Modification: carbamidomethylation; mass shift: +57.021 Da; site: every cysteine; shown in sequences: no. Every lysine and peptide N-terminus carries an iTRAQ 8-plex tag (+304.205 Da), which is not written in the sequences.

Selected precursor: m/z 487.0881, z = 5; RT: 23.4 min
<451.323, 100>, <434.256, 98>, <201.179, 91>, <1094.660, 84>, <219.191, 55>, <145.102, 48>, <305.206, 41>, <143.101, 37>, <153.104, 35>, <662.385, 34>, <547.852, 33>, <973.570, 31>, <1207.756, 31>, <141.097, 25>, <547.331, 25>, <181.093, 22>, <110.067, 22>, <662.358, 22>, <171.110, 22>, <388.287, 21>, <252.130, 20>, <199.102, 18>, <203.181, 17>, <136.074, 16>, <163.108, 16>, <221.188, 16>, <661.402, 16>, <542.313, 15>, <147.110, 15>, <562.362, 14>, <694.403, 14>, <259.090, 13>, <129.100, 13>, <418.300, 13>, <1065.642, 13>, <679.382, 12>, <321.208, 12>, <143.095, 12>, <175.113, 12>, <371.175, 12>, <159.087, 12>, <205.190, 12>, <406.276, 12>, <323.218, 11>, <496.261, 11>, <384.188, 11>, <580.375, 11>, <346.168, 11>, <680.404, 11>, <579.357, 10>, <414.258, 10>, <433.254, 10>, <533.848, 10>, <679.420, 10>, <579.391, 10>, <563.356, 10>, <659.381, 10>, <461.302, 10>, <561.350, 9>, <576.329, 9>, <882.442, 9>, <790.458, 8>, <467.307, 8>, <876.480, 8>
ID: ELDKLPTANFDQK, secure
Molecular formula: C88[13C]21H179N26[15N]3O32; Calculated monoisotopic mass: 2430.3887 Da; Mass error: +6.3 ppm
Fragment ions: 451.32 = y1 | 694.40 = y3 | 434.26 = b1 | 547.33 = b2 | 662.36 = b3 | 1094.66 = b4 | 1207.76 = b5 | 384.19 = int(PTAN)

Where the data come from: The sample was prepared from Arachis hypogaea. iTRAQ-labelled peptides pooled, fractionated by high-pH (pH 9.8) reversed-phase HPLC on a Prominence system, fractions analysed on a TripleTOF 5600. Recorded for this sample: run type: fraction series; material: shell; extract: high-pH reversed-phase peptide fraction; itraq channels: mixed treatment conditions. Enzymatic digestion was performed using trypsin. Which instrument? TripleTOF 5600.